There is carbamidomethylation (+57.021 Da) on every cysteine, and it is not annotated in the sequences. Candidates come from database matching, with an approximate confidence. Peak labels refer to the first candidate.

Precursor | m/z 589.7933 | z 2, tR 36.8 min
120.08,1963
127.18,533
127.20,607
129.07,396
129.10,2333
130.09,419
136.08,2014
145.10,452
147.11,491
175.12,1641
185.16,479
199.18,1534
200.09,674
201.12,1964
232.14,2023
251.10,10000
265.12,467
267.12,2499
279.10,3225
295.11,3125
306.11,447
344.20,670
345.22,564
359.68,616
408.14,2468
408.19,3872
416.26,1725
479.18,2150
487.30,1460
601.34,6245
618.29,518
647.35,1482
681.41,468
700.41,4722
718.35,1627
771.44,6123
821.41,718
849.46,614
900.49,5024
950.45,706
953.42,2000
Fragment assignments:
mz,ion
251.10,a2
601.34,y6
771.44,y8
900.49,y9
700.41,y7
279.10,b2
408.14,b3
479.18,b4
232.14,y2
136.08,Y immonium
416.26,y4
175.12,y1
487.30,y5
345.22,y3
Suggested sequence: DYEAVNAALGR, low; DYEAVNAAIGR, low
Mass alone cannot separate the I and L versions.
Precursor neutral mass: 1177.572 Da

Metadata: Enzyme used for proteolysis: trypsin. Tandem mass spectra were obtained by HCD.